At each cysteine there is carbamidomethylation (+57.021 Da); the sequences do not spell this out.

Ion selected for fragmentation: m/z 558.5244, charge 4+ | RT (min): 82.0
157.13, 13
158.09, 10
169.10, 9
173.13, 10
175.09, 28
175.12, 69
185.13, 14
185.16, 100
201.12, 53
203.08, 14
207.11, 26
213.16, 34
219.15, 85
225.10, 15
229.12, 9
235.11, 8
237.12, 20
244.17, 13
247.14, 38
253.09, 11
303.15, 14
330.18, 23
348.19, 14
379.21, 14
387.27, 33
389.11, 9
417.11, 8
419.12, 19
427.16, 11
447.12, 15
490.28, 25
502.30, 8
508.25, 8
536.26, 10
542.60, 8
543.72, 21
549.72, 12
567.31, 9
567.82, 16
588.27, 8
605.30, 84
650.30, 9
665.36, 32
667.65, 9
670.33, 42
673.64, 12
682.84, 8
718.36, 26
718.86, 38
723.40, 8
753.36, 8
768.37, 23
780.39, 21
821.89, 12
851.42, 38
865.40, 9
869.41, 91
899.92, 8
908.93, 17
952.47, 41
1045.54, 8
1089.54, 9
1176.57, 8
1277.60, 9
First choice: VLAMSSHDLTSHTADYDIVR
Estimated confidence: confident, 99%
Modified residues: none
Chemical formula: C95H151N27O33S
Calculated mass: 2230.0688 Da
Mass error: -0.2 ppm
Protein: UDP-N-acetylglucosamine 1-carboxyvinyltransferase (murA, Q5LL90)
Position in protein: 72-91
Protein's organism: Ruegeria pomeroyi
Observed mass: 2230.068 Da
Explained peaks:
m/z 175.12: y1
m/z 387.27: y3
m/z 502.30: y4
m/z 665.36: y5
m/z 780.39: y6
m/z 851.42: y7
m/z 952.47: y8
m/z 1089.54: y9
m/z 1176.57: y10
m/z 1277.60: y11
m/z 753.36: y13++
m/z 821.89: y14++
m/z 908.93: y16++
m/z 673.64: y18+++
m/z 213.16: b2
m/z 865.40: b16++
m/z 158.09: y1-NH3
m/z 536.26: y9-H2O++
m/z 899.92: y16-H2O++
m/z 185.16: a2
m/z 427.16: internal SSHD

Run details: The study covers Alteromonas macleodii and Ruegeria pomeroyi DSS-3. Sample conditions: strain: DSS-3; material: cells; medium: acetate. The proteins were cleaved with trypsin. Instrument for these spectra: Orbitrap Fusion.